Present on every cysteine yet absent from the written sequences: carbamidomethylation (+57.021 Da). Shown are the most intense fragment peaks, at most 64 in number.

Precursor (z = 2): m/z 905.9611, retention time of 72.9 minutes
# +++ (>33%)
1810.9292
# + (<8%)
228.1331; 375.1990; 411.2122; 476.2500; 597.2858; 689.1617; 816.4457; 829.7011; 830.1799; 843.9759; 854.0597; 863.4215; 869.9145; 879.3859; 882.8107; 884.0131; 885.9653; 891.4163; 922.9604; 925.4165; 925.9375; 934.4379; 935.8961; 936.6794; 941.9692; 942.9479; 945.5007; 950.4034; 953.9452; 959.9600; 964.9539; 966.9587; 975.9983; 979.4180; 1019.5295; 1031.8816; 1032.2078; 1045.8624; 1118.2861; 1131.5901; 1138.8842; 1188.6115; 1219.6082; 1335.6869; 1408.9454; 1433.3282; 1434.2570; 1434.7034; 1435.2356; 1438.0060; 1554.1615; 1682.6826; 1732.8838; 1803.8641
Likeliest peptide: LNFTFGSVEQLEEGIK
Chance of being right: 0.90
Mods: none | Bonds covered: 7 of 15 | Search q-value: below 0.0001 | Precursor neutral mass: 1809.908 Da | Residues the ladder does not order: L1-N2, S7-V8, Q10-K16
Peaks accounted for: {"228.13": "b2", "375.20": "b3", "476.25": "b4", "816.45": "y7", "945.50": "y8", "1131.59": "y10", "1188.61": "y11", "1219.61": "b11-NH3", "1335.69": "y12", "1810.93": "p"}

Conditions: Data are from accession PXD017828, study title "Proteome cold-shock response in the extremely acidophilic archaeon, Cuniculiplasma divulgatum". The sample analysed here came from Cuniculiplasma divulgatum. Digest: trypsin.